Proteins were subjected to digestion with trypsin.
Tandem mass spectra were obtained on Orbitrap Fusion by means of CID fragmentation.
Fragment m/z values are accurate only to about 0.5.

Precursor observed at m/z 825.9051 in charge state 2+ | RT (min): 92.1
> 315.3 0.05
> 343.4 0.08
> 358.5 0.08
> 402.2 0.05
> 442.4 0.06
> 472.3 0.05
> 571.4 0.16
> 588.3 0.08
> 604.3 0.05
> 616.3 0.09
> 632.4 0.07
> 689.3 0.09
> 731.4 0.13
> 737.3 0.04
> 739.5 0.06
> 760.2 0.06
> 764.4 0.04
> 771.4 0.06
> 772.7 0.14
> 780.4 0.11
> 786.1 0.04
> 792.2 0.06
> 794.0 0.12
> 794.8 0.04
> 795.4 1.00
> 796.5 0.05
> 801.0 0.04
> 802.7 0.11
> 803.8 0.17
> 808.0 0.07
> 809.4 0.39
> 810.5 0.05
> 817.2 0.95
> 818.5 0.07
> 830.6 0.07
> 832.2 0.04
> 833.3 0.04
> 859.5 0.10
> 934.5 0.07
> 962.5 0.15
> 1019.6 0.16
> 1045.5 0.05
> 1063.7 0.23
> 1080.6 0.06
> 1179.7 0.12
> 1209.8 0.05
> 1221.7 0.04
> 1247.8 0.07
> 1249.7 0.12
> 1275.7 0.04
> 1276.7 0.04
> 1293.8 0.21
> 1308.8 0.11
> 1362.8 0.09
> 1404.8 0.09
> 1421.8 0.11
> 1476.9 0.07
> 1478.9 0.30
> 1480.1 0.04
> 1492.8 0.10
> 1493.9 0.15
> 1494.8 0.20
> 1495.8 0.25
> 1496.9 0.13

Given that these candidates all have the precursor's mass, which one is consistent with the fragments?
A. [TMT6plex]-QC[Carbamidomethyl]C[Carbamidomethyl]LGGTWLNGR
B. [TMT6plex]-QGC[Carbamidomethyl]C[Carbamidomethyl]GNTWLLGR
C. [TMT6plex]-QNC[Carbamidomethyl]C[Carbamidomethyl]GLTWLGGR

C fits best. The b and y ions that match come to 5 for A, 5 for B and 17 for C.

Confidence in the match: 99%
Peak labels: 358.5 is b1 | 472.3 is b2 | 571.4 is y5-NH3 | 588.3 is y5 | 604.3 is a3 | 632.4 is b3 | 689.3 is y6 | 764.4 is a4 | 802.7 is y7 | 817.2 is parent-H2O²⁺ | 859.5 is y8 | 934.5 is a6 | 962.5 is b6 | 1019.6 is y9 | 1045.5 is b7-H2O | 1063.7 is b7 | 1179.7 is y10 | 1221.7 is a8 | 1249.7 is b8 | 1275.7 is y11-H2O | 1293.8 is y11 | 1362.8 is b9 | 1476.9 is b11